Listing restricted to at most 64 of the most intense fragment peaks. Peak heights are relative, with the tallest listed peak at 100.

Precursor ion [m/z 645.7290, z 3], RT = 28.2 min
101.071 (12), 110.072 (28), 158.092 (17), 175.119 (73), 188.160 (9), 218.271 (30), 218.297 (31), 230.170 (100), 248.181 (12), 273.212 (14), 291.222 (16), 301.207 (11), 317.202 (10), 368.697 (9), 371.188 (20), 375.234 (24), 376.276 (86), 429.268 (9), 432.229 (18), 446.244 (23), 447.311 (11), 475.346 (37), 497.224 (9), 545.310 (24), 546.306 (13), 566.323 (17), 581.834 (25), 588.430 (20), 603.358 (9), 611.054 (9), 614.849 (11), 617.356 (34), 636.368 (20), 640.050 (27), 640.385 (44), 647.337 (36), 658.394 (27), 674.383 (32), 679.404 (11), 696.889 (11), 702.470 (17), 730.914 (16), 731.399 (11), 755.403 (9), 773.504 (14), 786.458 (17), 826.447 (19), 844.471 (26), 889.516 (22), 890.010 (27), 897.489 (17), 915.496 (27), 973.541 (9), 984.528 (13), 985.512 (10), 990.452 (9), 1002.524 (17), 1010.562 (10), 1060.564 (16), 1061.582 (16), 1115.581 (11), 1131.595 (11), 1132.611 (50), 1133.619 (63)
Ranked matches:
1) (+229.16)-K(+229.16)ISC(+57.02)TNANLVK(+229.16) 0.99
Modified residues: a TMT 6/10/11-plex tag on the N-terminus, a TMT 6/10/11-plex tag on K1, carbamidomethylation on C4 and a TMT 6/10/11-plex tag on K11; Formula: C76[13C]12H154N19[15N]3O23S; Calculated monoisotopic mass: 1934.1592 Da; Explained intensity: 32%; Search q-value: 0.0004; Neutral mass: 1934.165 Da
Assignments: 376.276 = y1; 475.346 = y2; 588.430 = y3; 702.470 = y4; 773.504 = y5; 581.834 = b6^2; 617.356 = b7^2; 674.383 = b8^2; 730.914 = b9^2; 1131.595 = y8-NH3; 640.050 = parent-NH3^3; 230.170 = whole tag; 640.385 = parent-NH3^3 isotope

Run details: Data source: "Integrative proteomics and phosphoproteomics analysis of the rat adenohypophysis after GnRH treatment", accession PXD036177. The sample is from Rattus norvegicus. Sample conditions: material: adenohypophysis; multiplexed conditions: negative control and GnRH (gonadorelin) treated. Enzyme: trypsin. Peptides were fragmented with HCD and the spectra were recorded on Q Exactive HF.